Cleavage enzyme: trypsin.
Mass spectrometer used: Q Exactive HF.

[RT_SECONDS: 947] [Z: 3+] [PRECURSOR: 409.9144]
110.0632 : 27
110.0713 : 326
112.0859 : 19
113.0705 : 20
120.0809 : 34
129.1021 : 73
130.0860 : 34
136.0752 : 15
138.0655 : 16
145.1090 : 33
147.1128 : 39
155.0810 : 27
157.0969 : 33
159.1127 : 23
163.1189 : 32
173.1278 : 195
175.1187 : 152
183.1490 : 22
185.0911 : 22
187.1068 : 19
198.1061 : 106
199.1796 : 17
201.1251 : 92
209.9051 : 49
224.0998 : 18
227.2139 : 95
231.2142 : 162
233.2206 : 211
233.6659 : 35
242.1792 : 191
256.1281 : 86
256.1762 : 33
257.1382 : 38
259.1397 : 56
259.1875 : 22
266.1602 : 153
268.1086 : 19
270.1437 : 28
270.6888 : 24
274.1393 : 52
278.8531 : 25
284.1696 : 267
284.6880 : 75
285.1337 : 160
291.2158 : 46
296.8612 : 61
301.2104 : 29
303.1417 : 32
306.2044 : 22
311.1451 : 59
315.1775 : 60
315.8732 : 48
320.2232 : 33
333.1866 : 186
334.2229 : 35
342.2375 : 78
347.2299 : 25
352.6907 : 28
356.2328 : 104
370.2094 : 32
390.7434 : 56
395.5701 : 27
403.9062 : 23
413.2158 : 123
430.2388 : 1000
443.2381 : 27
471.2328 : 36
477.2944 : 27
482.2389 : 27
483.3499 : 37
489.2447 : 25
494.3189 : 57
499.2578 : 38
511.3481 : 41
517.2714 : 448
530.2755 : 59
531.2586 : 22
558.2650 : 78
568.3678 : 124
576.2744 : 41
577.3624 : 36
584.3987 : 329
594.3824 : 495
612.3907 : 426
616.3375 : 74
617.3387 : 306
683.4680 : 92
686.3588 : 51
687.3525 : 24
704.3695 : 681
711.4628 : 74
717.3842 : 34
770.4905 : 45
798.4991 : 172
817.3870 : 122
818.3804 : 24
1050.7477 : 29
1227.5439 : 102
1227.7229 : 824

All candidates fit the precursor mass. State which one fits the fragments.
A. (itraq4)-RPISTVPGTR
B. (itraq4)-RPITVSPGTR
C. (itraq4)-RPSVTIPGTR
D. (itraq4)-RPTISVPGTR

Best fit: B
Matching the b and y ions to the spectrum gives 8 for A, 14 for B, 5 for C and 7 for D.

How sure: confident
Fragment assignments: 112.0859 [immonium R-NH3]; 145.1090 [intact tag]; 175.1187 [y1]; 256.1281 [internal PGT]; 256.1762 [b3^2+]; 259.1397 [y5^2+]; 301.2104 [b1]; 315.1775 [y3-H2O]; 333.1866 [y3]; 347.2299 [b5-H2O^2+]; 356.2328 [b5^2+]; 390.7434 [b6-H2O^2+]; 403.9062 [precursor-H2O^3+]; 413.2158 [y4-NH3]; 430.2388 [y4]; 483.3499 [a3]; 494.3189 [b3-NH3]; 499.2578 [y5-H2O]; 511.3481 [b3]; 517.2714 [y5]; 584.3987 [a4]; 594.3824 [b4-H2O]; 612.3907 [b4]; 616.3375 [y6]; 683.4680 [a5]; 711.4628 [b5]; 717.3842 [y7]; 798.4991 [b6]; 1227.7229 [precursor]